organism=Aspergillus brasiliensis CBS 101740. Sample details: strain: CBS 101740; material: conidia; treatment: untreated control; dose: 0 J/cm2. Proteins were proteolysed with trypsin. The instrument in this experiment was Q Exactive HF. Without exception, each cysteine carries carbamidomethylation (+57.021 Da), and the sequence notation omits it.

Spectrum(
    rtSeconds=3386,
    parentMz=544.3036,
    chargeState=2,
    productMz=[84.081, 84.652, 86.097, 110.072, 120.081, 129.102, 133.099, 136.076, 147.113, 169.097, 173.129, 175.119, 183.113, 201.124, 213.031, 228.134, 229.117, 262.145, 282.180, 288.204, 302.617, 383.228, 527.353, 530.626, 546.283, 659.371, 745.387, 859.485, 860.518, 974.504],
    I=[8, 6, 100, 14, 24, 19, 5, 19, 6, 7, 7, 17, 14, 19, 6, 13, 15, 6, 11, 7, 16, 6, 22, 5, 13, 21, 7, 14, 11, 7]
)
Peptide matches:
1. IDSLIEEIR | confident, 99%
PTMs: none
Theoretical neutral mass: 1086.5921 Da
Matched intensity: 48%
Backbone bonds with an ion: 6 of 8
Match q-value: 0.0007
From protein: Phosphoglycerate mutase (ASPBRDRAFT_207095, A0A1L9UJ92)
Position in protein: 152-160
Peak labels: 86.097 (L/I immonium) | 175.119 (y1) | 201.124 (a2) | 229.117 (b2) | 288.204 (y2) | 546.283 (y4) | 659.371 (y5) | 859.485 (y7) | 974.504 (y8)